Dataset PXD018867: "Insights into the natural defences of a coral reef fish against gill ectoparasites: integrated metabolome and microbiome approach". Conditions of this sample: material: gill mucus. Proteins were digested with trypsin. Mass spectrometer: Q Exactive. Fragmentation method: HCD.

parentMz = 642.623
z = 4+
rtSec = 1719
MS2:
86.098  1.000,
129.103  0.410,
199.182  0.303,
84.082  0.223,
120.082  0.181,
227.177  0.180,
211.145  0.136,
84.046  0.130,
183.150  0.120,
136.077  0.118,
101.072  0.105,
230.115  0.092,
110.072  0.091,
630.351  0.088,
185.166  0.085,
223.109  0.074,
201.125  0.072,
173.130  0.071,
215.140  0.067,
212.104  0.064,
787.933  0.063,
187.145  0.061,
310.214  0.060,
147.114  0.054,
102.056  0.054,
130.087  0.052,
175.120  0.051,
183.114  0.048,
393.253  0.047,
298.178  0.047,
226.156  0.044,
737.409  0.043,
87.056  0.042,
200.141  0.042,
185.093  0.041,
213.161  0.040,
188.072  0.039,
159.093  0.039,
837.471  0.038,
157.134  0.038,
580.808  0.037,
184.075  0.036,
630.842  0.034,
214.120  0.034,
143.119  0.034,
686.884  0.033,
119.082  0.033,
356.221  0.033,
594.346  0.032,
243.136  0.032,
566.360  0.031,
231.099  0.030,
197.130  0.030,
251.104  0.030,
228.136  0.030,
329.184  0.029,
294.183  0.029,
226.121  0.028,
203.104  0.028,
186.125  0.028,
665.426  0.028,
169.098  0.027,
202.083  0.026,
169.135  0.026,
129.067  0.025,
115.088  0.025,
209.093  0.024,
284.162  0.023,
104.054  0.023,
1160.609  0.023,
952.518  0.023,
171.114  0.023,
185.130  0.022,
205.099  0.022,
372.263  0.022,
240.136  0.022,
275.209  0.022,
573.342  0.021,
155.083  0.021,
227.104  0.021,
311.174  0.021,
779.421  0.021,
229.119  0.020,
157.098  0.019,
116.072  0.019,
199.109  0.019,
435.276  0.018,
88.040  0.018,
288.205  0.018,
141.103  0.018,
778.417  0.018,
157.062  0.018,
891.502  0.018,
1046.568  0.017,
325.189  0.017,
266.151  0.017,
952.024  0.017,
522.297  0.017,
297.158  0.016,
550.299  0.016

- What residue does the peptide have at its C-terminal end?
  Lysine, i.e. K.

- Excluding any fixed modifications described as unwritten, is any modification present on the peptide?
  No, none to report.

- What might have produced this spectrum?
  1. LLEPLVTQVTTLVNSSNKGPSNKK [very strong]

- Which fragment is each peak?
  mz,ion
147.11,y1 +K
275.21,y2 +K
573.34,y5 +PSN
1046.57,y10
1160.61,y11 +N
580.81,y11++
686.88,y13++ +LV
737.41,y14++ +T
787.93,y15++ +T
837.47,y16++ +V
952.02,y18++ +TQ
227.18,b2 +LL
356.22,b3 +E
566.36,b5 +PL
665.43,b6 +V
129.10,y1-H2O
130.09,y1-NH3
779.42,y15-NH3++
199.18,a2
310.21,internal PLV
311.17,internal VTQ-H2O
329.18,internal VTQ
84.05,imm(E-H2O)
84.08,imm(K-NH3)
86.10,imm(L/I)
87.06,imm(N)
101.07,imm(Q)
102.06,imm(E)
952.52,y18++ M+1

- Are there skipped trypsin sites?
  Uncut after K18 and K23; total 2.

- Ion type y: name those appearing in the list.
  y1, y2, y5, y10, y11, y13, y14, y15, y16 and y18.